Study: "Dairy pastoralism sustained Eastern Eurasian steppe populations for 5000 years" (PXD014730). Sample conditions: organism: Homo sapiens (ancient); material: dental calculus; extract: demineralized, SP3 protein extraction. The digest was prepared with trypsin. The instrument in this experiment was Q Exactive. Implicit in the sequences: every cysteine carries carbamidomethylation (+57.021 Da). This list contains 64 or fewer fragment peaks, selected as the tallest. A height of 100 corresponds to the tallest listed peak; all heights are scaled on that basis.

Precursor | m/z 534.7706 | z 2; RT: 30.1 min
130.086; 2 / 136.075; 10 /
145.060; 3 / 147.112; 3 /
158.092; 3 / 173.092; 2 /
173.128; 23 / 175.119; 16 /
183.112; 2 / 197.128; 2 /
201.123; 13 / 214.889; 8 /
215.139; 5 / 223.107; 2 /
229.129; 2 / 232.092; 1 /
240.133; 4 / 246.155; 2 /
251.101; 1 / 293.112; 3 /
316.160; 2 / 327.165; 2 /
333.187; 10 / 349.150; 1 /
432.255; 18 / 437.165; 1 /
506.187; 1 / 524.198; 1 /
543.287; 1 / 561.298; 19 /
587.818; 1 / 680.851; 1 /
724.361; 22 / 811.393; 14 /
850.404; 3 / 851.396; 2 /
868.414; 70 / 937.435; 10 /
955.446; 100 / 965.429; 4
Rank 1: ISGSYEVSAR (0.99)
PTMs: none
Molecular formula: C45H73N13O17
Theoretical neutral mass: 1067.5247 Da
Precursor mass error: +1.8 ppm
Share of listed intensity explained: 91%
Neutral mass: 1067.527 Da
Residues whose order the peaks leave open: none
Labelled peaks:
m/z 175.119: y1+
m/z 246.155: y2+
m/z 333.187: y3+
m/z 432.255: y4+
m/z 561.298: y5+
m/z 724.361: y6+
m/z 811.393: y7+
m/z 868.414: y8+
m/z 955.446: y9+
m/z 201.123: b2+
m/z 158.092: y1-NH3+
m/z 229.129: y2-NH3+
m/z 316.160: y3-NH3+
m/z 543.287: y5-H2O+
m/z 850.404: y8-H2O+
m/z 937.435: y9-H2O+
m/z 183.112: b2-H2O+
m/z 240.133: b3-H2O+
m/z 327.165: b4-H2O+
m/z 173.128: a2+
m/z 145.060: internal SG
m/z 223.107: internal SY-CO
m/z 232.092: internal SGS
m/z 251.101: internal SY
m/z 293.112: internal YE
m/z 437.165: internal GSYE
m/z 136.075: imm Y